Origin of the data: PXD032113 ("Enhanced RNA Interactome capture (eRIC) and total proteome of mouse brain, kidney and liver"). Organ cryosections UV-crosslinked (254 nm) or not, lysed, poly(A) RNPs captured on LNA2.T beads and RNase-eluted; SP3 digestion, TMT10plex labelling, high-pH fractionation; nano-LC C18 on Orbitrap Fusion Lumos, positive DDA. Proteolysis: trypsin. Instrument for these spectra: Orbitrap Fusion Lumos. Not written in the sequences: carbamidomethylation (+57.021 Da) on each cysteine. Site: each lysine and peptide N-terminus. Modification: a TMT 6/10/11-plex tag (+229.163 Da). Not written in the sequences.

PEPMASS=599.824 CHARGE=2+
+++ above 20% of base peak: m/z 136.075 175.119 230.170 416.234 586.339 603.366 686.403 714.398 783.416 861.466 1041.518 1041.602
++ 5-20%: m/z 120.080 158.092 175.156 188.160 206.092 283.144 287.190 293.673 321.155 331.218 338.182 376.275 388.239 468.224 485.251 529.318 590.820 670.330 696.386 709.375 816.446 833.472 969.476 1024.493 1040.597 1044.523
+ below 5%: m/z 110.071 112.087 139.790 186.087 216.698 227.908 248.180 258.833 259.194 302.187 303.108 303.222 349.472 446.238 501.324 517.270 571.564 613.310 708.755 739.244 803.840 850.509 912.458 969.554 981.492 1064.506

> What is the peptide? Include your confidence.
- GELGQFYR (prob. 99%)

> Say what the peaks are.
y1 = 175.119; y2 = 338.182; y3 = 485.251; y4 = 613.310; y5 = 670.330; y6 = 783.416; y7 = 912.458; b1 = 287.190; b2 = 416.234; b3 = 529.318; b4 = 586.339; b5 = 714.398; b6 = 861.466; y1-NH3 = 158.092; y2-NH3 = 321.155; y3-NH3 = 468.224; b5-H2O = 696.386; a1 = 259.194; a2 = 388.239; a3 = 501.324; a5 = 686.403; a6 = 833.472; parent-H2O^2 = 590.820; int(GQ) = 186.087; int(LGQF) = 446.238; R-NH3 immonium = 112.087; F immonium = 120.080; Y immonium = 136.075; tag ion = 230.170

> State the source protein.
Inter alpha-trypsin inhibitor, heavy chain 4 (Itih4, A6X935), residues 885 to 892.

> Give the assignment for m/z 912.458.
Assignment for m/z 912.458: y7, i.e. the last 7 residues (ELGQFYR), charge 1+.

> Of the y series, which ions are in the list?
y1, y2, y3, y4, y5, y6 and y7.

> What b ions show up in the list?
b1, b2, b3, b4, b5 and b6.